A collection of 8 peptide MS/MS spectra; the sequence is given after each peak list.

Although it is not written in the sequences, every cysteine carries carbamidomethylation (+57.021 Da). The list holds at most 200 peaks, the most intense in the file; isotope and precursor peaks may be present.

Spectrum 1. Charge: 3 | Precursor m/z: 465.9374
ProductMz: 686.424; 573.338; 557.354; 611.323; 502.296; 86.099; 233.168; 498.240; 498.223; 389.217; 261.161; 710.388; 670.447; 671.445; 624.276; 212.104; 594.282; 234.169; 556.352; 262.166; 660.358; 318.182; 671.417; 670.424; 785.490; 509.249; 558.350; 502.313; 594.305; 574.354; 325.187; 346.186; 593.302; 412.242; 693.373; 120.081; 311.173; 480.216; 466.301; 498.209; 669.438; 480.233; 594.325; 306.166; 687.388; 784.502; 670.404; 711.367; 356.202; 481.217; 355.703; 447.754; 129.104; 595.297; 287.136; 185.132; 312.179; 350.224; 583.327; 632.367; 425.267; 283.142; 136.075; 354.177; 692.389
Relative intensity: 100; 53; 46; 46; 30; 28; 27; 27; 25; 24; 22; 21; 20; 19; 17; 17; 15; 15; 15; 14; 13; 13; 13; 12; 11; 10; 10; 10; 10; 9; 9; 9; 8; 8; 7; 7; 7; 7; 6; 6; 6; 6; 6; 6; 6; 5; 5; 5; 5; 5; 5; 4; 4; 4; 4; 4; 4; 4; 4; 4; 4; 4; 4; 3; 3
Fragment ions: 86.099 [Imm-L/I], 129.104 [y1-H2O], 212.104 [internal PN], 261.161 [y2], 287.136 [b3], 318.182 [y3], 325.187 [internal PNI], 389.217 [y4], 480.216 [b5-H2O], 498.240 [b5], 502.296 [y5], 573.338 [y6], 583.327 [a6], 593.302 [b6-H2O], 594.282 [b6-NH3], 611.323 [b6], 686.424 [y7], 692.389 [b7-H2O], 693.373 [b7-NH3], 710.388 [b7], 785.490 [y8]
Top candidate: QASPNIVIALAGNK, probability 99%
Precursor error: +1.6 ppm
Protein's organism: Homo sapiens
Order not shown by the fragments: Q1-S3, P4-N5, N13-K14

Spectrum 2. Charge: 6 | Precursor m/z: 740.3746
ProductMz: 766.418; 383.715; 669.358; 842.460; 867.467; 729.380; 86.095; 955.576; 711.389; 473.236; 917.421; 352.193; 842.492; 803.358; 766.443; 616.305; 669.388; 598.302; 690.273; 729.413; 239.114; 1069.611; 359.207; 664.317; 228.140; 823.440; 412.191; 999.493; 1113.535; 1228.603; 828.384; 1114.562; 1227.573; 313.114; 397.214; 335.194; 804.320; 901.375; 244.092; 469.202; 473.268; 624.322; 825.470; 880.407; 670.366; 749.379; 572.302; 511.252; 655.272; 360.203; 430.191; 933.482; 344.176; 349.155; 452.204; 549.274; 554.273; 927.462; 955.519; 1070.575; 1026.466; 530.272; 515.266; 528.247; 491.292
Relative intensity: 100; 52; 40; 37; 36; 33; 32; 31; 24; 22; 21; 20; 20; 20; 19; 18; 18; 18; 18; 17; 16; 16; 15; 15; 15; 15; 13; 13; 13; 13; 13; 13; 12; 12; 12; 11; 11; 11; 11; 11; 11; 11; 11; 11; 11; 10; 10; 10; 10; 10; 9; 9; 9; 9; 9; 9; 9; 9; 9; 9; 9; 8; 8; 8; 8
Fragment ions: 86.095 [Imm-L/I], 239.114 [b2], 244.092 [internal DQ], 335.194 [y6++], 352.193 [b3], 359.207 [y3], 383.715 [y7++], 430.191 [internal VDQS], 515.266 [b4], 598.302 [b5-H2O], 616.305 [b5], 669.358 [y6], 670.366 [y6 M+1], 690.273 [internal PDNSFE], 711.389 [b6-H2O], 729.380 [b6], 749.379 [y7-NH3], 766.418 [y7], 842.492 [b7], 867.467 [y8], 927.462 [b16-H2O++], 955.576 [b8], 1069.611 [b9], 1113.535 [y10], 1227.573 [y11]
Top candidate: THLYTLILNPDNSFEILVDQSVVNSGNLLNDMTPPVNPSR, probability 90%
Precursor error: -6.4 ppm
Protein's organism: Homo sapiens
Order not shown by the fragments: T1-H2, P10-L29, D31-M32, P35-N37, P38-R40

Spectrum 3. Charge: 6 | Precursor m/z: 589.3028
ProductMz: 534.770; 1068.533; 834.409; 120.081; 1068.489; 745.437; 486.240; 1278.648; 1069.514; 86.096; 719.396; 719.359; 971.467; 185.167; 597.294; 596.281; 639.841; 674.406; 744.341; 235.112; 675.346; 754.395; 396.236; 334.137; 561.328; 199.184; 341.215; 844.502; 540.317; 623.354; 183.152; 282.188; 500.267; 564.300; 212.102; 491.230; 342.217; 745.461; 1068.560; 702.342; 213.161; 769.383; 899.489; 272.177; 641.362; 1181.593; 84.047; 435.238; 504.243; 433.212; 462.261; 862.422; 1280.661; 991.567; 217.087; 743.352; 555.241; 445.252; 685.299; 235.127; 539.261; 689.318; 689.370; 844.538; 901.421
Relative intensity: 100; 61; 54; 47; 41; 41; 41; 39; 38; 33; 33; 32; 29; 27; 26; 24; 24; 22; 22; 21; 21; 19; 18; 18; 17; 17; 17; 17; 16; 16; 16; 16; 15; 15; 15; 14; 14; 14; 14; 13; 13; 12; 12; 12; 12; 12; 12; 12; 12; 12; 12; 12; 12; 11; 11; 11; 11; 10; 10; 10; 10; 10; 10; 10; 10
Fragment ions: 86.096 [Imm-L/I], 120.081 [Imm-F], 185.167 [a2], 212.102 [internal NP], 213.161 [b2], 272.177 [y2], 341.215 [b3], 435.238 [y3], 486.240 [y8++], 534.770 [y9++], 540.317 [b5], 623.354 [b6-H2O], 639.841 [y11++], 641.362 [b6], 675.346 [y12++], 719.396 [y6], 754.395 [y14++], 834.409 [y7], 862.422 [y16++], 971.467 [y8], 1068.533 [y9], 1181.593 [y10], 1278.648 [y11]
Top candidate: VIQAQTAFSANPANPAILSEASAPIPHDGNLYPR, probability 90%
Precursor error: -6.3 ppm
Protein's organism: Homo sapiens
Order not shown by the fragments: V1-I2, A4-Q5, A7-L18, S19-E20, A21-S22, G29-L31, P33-R34

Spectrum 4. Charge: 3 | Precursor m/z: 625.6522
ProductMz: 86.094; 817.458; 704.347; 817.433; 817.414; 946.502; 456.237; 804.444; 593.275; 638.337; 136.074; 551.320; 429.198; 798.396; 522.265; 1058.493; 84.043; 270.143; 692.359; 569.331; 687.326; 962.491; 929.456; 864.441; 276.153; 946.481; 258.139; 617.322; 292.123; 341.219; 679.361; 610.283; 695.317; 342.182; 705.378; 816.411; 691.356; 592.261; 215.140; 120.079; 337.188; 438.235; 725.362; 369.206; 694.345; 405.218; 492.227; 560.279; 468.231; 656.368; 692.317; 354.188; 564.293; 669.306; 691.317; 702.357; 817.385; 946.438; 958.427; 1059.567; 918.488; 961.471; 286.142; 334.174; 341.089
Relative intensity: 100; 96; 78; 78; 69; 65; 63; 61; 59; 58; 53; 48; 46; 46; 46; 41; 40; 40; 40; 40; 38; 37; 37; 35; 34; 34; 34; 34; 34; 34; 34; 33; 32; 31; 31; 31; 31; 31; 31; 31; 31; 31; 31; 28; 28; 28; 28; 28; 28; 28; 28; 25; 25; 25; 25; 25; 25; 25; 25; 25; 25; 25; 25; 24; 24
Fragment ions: 84.043 [Imm-E-H2O], 86.094 [Imm-L/I], 258.139 [y2-H2O], 270.143 [b3], 276.153 [y2], 341.219 [a4], 369.206 [b4], 438.235 [b5-H2O], 456.237 [b5], 551.320 [b6-H2O], 569.331 [b6], 617.322 [y5], 638.337 [b7-H2O], 656.368 [b7], 687.326 [y6-NH3], 704.347 [y6], 798.396 [b8-H2O], 817.433 [y7], 929.456 [y8-NH3], 946.481 [y8], 1058.493 [b10], 1059.567 [y9]
Top candidate: TPAVSISCLELSNNLEK, probability 99%
Precursor error: -5.7 ppm
Protein's organism: Homo sapiens
Order not shown by the fragments: T1-A3, N13-L15, E16-K17

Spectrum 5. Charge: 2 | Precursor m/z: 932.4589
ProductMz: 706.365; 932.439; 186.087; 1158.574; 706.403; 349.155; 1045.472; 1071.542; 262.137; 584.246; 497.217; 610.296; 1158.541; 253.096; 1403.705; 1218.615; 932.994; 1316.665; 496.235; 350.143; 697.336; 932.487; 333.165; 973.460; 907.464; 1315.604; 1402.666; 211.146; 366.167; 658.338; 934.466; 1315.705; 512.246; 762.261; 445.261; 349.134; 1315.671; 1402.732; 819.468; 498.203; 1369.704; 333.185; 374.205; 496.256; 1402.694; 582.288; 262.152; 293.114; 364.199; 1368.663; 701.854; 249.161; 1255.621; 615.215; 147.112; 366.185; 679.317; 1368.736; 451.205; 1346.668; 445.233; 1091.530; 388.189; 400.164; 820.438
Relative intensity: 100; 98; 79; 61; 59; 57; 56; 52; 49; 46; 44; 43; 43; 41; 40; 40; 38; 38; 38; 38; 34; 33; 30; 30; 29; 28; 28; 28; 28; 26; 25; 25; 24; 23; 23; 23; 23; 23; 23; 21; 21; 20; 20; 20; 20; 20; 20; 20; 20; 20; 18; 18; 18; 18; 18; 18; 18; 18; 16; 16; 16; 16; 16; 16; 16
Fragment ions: 147.112 [y1], 186.087 [b2], 262.137 [y2], 349.155 [b3], 374.205 [internal PIY], 400.164 [internal FHD], 496.235 [y4], 497.217 [internal PFHD], 610.296 [internal PFHDI], 658.338 [y11++], 701.854 [y12++], 706.365 [y6], 819.468 [y7], 1045.472 [b9], 1071.542 [y9], 1158.574 [b10], 1218.615 [y10], 1255.621 [b11], 1315.671 [y11], 1402.694 [y12]
Top candidate: GQYISPFHDIPIYADK, probability 99%
Precursor error: -9.1 ppm
Protein's organism: Homo sapiens
Order not shown by the fragments: G1-Q2, H8-D9, Y13-A14

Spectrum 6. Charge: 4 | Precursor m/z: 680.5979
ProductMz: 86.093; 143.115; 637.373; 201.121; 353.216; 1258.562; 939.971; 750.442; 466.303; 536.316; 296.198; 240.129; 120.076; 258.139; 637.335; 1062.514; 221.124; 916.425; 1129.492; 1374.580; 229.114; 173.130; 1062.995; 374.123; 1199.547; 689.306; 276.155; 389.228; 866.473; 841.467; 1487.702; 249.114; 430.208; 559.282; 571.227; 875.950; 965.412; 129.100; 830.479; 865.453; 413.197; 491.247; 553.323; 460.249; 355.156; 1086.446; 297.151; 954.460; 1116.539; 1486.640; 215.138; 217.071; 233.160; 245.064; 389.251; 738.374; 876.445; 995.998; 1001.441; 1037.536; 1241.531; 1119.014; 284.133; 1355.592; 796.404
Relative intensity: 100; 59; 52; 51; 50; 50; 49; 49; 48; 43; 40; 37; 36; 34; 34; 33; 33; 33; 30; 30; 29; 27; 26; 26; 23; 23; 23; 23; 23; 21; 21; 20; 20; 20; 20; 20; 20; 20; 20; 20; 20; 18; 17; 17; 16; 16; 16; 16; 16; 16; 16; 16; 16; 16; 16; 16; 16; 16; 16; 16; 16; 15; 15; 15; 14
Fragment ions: 143.115 [a2], 276.155 [y2], 353.216 [b4-H2O], 374.123 [internal DEE], 466.303 [b5-H2O], 491.247 [internal TFLE], 536.316 [y4], 750.442 [y6], 841.467 [b8], 865.453 [y7], 939.971 [y16++], 1037.536 [y9]
Top candidate: GIISILDEECLRPGEATDLTFLEK, probability 90%
Precursor error: -5.9 ppm
Protein's organism: Homo sapiens
Order not shown by the fragments: G1-E8, E9-E15, A16-T17, L19-T20, F21-L22, E23-K24

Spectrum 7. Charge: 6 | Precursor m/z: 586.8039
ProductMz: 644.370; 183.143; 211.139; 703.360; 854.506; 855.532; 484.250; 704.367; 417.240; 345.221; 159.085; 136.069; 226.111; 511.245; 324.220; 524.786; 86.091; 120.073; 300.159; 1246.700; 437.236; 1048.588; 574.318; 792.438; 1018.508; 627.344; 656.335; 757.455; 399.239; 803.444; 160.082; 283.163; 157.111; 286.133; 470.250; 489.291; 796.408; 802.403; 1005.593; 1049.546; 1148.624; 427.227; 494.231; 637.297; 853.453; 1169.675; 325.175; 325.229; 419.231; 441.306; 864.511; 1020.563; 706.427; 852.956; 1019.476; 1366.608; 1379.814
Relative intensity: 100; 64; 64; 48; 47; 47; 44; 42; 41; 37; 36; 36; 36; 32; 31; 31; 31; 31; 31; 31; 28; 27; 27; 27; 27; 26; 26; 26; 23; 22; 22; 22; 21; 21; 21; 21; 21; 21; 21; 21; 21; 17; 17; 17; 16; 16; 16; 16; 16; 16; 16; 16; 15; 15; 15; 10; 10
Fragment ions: 157.111 [y1-H2O], 345.221 [y3], 524.786 [b10++], 574.318 [b11++], 703.360 [y6], 704.367 [y6 M+1], 796.408 [b15++], 852.956 [b16++], 853.453 [b16++ M+1], 1018.508 [y9], 1246.700 [b12]
Top candidate: GHSTRPLAVEVVTEDLPQLGDLAVSEVGWDGLR, probability 90%
Precursor error: -7.3 ppm
Protein's organism: Homo sapiens
Order not shown by the fragments: G1-E10, T13-D15, P17-V24, S25-V27, G28-D30, G31-R33

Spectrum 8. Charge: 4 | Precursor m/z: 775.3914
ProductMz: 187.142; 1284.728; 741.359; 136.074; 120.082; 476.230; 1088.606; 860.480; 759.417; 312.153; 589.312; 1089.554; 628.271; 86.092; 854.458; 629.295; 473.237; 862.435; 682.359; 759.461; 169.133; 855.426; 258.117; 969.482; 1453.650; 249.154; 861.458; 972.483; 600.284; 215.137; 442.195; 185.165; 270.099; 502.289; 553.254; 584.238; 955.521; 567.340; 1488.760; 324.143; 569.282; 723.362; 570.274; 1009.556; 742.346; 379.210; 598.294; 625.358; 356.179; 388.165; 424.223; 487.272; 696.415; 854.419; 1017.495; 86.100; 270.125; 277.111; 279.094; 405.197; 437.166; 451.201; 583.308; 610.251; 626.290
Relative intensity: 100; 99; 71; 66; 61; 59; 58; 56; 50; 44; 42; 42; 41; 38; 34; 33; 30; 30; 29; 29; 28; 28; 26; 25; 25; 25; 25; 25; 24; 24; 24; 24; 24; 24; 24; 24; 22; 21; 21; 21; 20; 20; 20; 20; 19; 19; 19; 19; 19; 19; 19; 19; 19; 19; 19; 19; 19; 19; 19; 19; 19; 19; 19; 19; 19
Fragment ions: 120.082 [Imm-F], 136.074 [Imm-Y], 187.142 [a2], 215.137 [b2], 312.153 [internal PVD], 388.165 [y3-NH3], 405.197 [y3], 437.166 [internal DTYG], 476.230 [y4], 487.272 [y9++], 589.312 [y5], 628.271 [internal PGDTAW], 759.417 [y7], 860.480 [y8], 955.521 [y9-H2O], 1488.760 [y14]
Top candidate: TIPGDTAWLLYDTYGFPVDLTGLIAEEK, probability 90%
Precursor error: -5.5 ppm
Protein's organism: Homo sapiens
Order not shown by the fragments: T1-I2, P3-Y14, G15-D19, G22-L23, E26-K28

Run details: The sample comes from Homo sapiens. Deep one-shot shotgun proteome profiling of an adult human dermal fibroblast cell line using a two-meter monolithic silica C18 capillary column without prefractionation. Triplicate measurements were merged to build a customised protein database for a project on iPS cells. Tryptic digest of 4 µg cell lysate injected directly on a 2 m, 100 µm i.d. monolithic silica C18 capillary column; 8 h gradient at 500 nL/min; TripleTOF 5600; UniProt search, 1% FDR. The digest was prepared with trypsin. Instrument | TripleTOF 5600.